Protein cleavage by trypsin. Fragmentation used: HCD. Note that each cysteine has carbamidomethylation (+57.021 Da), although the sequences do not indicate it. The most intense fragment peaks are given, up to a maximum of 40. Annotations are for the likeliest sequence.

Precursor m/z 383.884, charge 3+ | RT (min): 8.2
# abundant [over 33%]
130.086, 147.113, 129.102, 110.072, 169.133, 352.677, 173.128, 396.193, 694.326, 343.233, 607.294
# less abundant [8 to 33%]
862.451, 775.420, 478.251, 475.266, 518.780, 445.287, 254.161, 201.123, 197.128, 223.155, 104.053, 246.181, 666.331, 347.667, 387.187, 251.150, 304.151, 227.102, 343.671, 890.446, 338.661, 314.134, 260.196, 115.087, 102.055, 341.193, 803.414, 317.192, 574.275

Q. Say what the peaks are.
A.
102.055 → E immonium
110.072 → H immonium
129.102 → y1-H2O
130.086 → y1-NH3
147.113 → y1
173.128 → a2
201.123 → b2
246.181 → y2
314.134 → SEP internal
341.193 → SPR internal
343.233 → y3
475.266 → y8²⁺
478.251 → SPRH internal
518.780 → y9²⁺
607.294 → PRHSE internal

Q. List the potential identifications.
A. ISPRHSEPVK
Probability: 0.99

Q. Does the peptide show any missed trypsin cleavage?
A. 1: after R4.

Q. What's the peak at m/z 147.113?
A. Assignment for m/z 147.113: y1, i.e. the last residue (K), charge 1+.

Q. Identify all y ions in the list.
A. y1, y2, y3, y8 and y9.